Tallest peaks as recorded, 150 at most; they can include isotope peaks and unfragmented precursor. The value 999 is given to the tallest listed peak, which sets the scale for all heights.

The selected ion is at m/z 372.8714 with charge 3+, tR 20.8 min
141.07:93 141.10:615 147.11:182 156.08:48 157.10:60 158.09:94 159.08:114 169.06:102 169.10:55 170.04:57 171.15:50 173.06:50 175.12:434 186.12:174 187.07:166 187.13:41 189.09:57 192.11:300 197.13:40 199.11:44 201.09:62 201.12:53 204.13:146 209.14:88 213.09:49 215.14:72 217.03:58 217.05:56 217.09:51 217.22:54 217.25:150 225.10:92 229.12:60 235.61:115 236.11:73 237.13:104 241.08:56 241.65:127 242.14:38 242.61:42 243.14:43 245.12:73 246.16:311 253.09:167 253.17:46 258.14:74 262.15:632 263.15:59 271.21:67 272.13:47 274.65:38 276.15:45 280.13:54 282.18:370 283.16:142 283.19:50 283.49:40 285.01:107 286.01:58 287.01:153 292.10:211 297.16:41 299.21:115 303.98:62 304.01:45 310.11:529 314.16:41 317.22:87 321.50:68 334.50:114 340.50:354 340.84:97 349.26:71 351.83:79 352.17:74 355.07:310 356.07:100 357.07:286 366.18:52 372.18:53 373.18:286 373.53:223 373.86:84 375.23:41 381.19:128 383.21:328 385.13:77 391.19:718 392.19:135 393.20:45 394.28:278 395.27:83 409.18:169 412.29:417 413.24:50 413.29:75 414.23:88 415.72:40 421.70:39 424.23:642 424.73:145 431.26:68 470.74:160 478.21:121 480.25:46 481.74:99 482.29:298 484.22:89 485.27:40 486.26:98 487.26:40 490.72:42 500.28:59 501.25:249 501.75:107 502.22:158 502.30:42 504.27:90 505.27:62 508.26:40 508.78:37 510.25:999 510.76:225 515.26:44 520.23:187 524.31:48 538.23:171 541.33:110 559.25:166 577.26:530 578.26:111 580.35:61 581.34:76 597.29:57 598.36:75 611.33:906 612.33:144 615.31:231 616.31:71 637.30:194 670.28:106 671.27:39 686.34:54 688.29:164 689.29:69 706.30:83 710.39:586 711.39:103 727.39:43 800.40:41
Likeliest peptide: LRETDANLGK
Match probability: 0.90
Formula: C46H81N15O17
Precursor error: -1.0 ppm
Matched intensity: 7%
From protein: Vesicle transport through interaction with t-SNAREs 1A (VTI1A, A0AAA9S2Q2)
Neutral mass: 1115.592 Da
Ion assignments: y1 at 147.11; y2 at 204.13; y3 at 317.22; y4 at 431.26; y5 at 502.30; b4 at 500.28; b5 at 615.31; b6 at 686.34; b7 at 800.40; y2-H2O at 186.12; y3-H2O at 299.21; y4-NH3 at 414.23; y5-NH3 at 485.27; b2-NH3 at 253.17; y2-H2O isotope at 187.13; b5 isotope at 616.31

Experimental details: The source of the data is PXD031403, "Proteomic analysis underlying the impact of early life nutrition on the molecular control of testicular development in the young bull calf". organism=Bos taurus. Conditions of this sample: material: testes parenchyma. The peptides come from proteins digested with trypsin. Run on Q Exactive, fragmented with HCD.